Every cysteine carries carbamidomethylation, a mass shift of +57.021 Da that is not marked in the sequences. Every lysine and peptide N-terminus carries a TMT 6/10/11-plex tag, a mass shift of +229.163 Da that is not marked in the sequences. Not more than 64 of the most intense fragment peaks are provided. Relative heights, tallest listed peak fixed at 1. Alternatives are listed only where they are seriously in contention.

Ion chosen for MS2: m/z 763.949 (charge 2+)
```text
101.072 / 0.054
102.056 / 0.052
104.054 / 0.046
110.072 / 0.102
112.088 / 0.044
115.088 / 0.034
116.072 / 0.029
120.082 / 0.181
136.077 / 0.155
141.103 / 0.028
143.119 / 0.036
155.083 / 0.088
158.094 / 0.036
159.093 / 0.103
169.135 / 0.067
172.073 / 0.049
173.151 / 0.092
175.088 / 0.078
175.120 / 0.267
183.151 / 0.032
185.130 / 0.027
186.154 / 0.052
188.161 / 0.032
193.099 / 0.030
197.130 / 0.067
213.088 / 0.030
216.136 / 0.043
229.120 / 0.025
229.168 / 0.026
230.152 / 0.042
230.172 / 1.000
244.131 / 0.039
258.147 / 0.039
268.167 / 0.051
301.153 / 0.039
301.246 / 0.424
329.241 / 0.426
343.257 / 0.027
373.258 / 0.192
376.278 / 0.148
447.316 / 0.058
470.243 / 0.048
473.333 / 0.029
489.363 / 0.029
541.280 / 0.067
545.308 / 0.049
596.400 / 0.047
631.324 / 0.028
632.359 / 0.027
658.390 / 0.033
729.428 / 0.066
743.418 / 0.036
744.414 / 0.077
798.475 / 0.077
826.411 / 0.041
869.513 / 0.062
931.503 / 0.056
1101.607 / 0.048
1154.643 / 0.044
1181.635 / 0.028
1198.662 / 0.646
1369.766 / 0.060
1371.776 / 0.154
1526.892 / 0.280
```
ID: VPGLW(ox)AIGDVVR, probability 0.90
Chemical formula: C68[13C]4H116N17[15N]O18; Monoisotopic mass: 1525.8820 Da; Cleavages seen: 8 of 11; Protein match: Dihydrolipoyl dehydrogenase (odhL, P52992); Position in protein: 313-324; Protein's organism: Cupriavidus necator; Order taken from the database: G3-L4, G8-D9
Explained peaks: 230.172 is intact tag, 1198.662 is y11, 329.241 is b1, 301.246 is a1, 1526.892 is p, 175.120 is y1, 373.258 is y3, 159.093 is imm(W), 155.083 is int(PG), 798.475 is b5, 541.280 is int(PGLW(ox)A), 729.428 is y7, 869.513 is b6, 931.503 is y8, 268.167 is int(PGL), 545.308 is y5, 470.243 is int(PGLW(ox)), 1101.607 is y10, 596.400 is b4, 112.088 is imm(R-NH3), 1154.643 is b9, 158.094 is y1-NH3, 658.390 is y6, 1181.635 is y11-NH3, 185.130 is int(AI)

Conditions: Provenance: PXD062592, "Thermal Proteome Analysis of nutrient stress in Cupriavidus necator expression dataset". Source organism: Cupriavidus necator H16. Sample details: strain: H16; material: cells. Protease used: trypsin. For these measurements the instrument was Q Exactive. Charge deconvolution was applied to those fragments whose charge was readable.